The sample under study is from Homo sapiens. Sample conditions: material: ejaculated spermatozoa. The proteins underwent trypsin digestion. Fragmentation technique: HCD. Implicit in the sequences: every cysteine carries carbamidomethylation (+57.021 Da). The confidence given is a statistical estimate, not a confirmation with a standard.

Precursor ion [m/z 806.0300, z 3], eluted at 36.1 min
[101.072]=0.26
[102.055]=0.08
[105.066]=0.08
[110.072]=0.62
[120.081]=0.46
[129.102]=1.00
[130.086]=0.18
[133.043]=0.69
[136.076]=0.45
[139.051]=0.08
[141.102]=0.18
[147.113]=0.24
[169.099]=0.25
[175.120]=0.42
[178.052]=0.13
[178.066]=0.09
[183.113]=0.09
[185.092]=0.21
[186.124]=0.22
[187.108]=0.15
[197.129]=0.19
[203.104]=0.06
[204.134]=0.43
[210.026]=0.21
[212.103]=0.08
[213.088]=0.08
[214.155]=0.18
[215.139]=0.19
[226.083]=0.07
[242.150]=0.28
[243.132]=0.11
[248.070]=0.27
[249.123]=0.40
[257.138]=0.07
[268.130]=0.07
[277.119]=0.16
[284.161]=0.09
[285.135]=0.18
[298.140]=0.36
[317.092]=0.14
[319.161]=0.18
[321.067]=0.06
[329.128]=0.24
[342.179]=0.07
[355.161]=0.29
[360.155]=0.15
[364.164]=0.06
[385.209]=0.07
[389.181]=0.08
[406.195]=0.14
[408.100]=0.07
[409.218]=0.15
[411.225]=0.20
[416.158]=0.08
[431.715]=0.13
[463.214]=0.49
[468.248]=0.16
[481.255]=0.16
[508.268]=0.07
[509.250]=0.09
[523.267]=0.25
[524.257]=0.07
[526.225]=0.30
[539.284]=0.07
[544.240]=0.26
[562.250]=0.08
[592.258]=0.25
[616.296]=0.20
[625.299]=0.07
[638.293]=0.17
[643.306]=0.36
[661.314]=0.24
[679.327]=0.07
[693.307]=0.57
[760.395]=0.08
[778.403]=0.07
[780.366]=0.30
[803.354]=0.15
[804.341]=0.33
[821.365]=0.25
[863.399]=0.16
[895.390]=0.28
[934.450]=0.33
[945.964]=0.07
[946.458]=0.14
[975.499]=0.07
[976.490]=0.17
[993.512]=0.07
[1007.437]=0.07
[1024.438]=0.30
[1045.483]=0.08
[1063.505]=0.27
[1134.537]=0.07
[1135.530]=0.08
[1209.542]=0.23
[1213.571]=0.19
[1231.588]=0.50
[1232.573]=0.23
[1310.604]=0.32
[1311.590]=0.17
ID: EFTTTVVSCCPAELQTEGSN[+0.9840]GK - 0.99
Elemental formula: C99H158N26O40S2 | Explained intensity: 49% | Organism: Homo sapiens | Measured neutral mass: 2415.068 Da
What each peak is: y_1 +K = 147.113; y_2 +G = 204.134; y_3 +N[+0.9840] = 319.161; y_4 +S = 406.195; y_5 +G = 463.214; y_6 +E = 592.258; y_7 +T = 693.307; y_8 +Q = 821.365; y_9 +L = 934.450; y_10 +E = 1063.505; y_11 +A = 1134.537; y_12 +P = 1231.588; y_12++ = 616.296; b_2 +EF = 277.119; b_6 = 679.327; b_7 +V = 778.403; y_1-H2O = 129.102; y_1-NH3 = 130.086; y_2-H2O = 186.124; y_2-NH3 = 187.108; y_8-H2O = 803.354; y_8-NH3 = 804.341; y_10-H2O = 1045.483; y_12-H2O = 1213.571; b_3-H2O = 360.155; b_5-H2O = 562.250; b_6-H2O = 661.314; b_7-H2O = 760.395; a_1 = 102.055; a_2 = 249.123; PAE internal = 298.140; CPA internal = 329.128; SCC internal = 408.100; PAEL internal = 411.225; PAELQ internal = 539.284; Q immonium = 101.072; F immonium = 120.081; C(cam) immonium = 133.043; y_11 M+1 = 1135.530